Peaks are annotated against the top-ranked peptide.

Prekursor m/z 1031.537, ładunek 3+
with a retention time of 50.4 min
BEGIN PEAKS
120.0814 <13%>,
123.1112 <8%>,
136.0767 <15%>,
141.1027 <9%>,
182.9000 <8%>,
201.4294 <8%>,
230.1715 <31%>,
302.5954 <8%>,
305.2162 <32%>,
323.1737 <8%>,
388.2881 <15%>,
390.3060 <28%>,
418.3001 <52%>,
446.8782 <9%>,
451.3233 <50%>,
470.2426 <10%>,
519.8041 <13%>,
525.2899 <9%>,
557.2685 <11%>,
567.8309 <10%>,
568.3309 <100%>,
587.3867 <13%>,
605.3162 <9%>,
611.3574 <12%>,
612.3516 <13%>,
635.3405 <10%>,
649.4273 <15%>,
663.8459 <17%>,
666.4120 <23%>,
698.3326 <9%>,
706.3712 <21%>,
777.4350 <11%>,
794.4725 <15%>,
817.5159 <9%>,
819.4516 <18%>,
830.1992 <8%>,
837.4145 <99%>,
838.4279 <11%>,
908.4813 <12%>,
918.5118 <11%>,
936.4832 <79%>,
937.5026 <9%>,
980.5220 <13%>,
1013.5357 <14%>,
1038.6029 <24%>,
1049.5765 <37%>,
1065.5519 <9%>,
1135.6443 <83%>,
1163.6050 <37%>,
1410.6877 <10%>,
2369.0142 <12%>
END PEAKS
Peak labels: y1 +K[TMTpro] = 451.32, y3 +SQ = 666.41, y4 +Q = 794.47, y6 +PF = 1038.60, y6²⁺ = 519.80, y7 +P = 1135.64, y7²⁺ = 568.33, b1 +[TMTpro]-L = 418.30, b3 +GC[Carbamidomethyl] = 635.34, b5 +SD = 837.41, b6 +V = 936.48, b7 +I = 1049.58, b8 +N = 1163.61, y4-NH3 = 777.44, a1 = 390.31, int. PPFQ = 470.24, imm(F) = 120.08, imm(Y) = 136.08, intact tag = 305.22
Sequence: [TMTpro]-LGC[Carbamidomethyl]SDVINYSGNLMEPPFQSQK[TMTpro] 0.90
Modifications: a TMTpro tag on the N-terminus, carbamidomethylation on C3 and a TMTpro tag on K22
Elemental formula: C123[13C]14H216N30[15N]4O42S2
Calculated mass: 3091.5604 Da
Backbone bonds with an ion: 11 of 21
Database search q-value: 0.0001
Organism: Mus musculus

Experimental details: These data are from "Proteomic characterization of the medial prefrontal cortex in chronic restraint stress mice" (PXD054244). The sample was sourced from Mus musculus. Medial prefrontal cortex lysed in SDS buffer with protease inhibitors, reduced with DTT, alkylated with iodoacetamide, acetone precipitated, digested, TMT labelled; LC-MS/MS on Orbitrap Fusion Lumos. The sample: material: medial prefrontal cortex. Protease for the digest: trypsin. Data were collected on Orbitrap Fusion Lumos.